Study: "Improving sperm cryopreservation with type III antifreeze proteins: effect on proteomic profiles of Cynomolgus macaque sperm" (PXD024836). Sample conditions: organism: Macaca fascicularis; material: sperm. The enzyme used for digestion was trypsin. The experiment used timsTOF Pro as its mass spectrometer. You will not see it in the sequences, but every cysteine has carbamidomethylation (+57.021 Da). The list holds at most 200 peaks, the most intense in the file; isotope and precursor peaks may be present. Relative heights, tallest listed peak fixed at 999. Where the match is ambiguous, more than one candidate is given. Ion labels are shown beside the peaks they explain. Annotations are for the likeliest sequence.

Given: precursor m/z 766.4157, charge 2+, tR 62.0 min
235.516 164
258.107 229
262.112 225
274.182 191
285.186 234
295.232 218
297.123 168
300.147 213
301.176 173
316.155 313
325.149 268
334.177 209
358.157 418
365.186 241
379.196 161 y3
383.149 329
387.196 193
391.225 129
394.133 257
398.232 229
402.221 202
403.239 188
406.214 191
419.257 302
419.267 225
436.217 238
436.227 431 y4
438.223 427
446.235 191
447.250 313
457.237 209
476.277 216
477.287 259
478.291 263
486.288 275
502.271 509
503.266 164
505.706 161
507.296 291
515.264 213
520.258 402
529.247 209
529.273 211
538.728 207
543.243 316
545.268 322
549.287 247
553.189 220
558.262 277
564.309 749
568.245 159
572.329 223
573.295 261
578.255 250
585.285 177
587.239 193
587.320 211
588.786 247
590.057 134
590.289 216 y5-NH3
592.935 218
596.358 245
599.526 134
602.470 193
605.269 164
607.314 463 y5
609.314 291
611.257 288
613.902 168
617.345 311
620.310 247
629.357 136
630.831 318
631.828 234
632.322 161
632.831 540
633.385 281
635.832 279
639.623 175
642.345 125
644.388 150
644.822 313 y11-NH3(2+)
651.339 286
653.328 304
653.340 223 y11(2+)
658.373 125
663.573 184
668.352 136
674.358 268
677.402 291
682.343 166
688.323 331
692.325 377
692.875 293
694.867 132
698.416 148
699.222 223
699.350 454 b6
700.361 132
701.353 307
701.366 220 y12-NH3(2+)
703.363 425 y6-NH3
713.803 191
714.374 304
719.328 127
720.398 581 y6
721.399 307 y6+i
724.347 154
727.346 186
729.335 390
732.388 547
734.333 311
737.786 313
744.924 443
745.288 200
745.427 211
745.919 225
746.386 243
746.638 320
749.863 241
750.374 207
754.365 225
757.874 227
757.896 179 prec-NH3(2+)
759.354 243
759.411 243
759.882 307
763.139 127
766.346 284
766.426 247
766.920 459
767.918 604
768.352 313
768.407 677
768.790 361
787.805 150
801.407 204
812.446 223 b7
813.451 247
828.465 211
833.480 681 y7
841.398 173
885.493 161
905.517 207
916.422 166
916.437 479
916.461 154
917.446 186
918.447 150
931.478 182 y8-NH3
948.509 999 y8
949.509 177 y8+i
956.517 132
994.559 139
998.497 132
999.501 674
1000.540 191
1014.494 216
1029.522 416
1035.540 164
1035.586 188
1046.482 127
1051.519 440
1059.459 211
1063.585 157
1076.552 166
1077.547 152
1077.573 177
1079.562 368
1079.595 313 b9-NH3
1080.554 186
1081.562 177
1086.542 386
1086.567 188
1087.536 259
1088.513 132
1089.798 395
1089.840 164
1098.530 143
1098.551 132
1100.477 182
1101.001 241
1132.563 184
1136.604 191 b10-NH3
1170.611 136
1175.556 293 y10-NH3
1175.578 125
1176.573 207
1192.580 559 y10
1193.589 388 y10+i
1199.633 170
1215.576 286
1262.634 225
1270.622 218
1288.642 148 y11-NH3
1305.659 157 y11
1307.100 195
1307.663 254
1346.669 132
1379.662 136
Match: LLLDEDLIK(+43.01)GTMK (0.80) / LLLDEDLIKGTMK(+43.01) (0.10)
The doubt is over which residue is modified.
Measured neutral mass: 1530.817 Da